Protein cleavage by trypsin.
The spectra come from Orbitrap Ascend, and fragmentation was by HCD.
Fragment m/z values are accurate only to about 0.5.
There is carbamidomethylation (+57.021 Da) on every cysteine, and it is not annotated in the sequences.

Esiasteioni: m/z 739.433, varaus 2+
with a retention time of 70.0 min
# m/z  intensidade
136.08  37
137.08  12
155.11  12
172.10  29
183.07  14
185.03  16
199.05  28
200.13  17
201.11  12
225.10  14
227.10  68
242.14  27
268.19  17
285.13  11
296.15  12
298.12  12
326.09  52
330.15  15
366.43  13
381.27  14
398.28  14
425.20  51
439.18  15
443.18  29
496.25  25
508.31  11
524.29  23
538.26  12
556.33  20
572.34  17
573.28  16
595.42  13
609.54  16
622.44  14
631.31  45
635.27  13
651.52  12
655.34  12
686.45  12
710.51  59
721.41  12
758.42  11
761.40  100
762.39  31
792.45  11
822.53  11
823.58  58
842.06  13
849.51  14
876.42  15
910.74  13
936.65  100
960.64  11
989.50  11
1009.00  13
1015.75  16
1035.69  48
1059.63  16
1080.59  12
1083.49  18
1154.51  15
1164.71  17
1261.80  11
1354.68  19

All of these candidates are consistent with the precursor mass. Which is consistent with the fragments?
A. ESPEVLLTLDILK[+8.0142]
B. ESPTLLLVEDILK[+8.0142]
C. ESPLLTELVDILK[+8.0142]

Best fit: A
Matched b and y ions: 14 for A, 7 for B and 8 for C.

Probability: 0.99
Annotation: y1 (155.11) | b2-H2O (199.05) | y2 (268.19) | b3-H2O (296.15) | y3 (381.27) | b4-H2O (425.20) | b4 (443.18) | y4 (496.25) | b5-H2O (524.29) | y5 (609.54) | y11(2+) (631.31) | b6 (655.34) | y6 (710.51) | y7 (823.58) | y8 (936.65) | y9 (1035.69) | y10 (1164.71) | y11 (1261.80)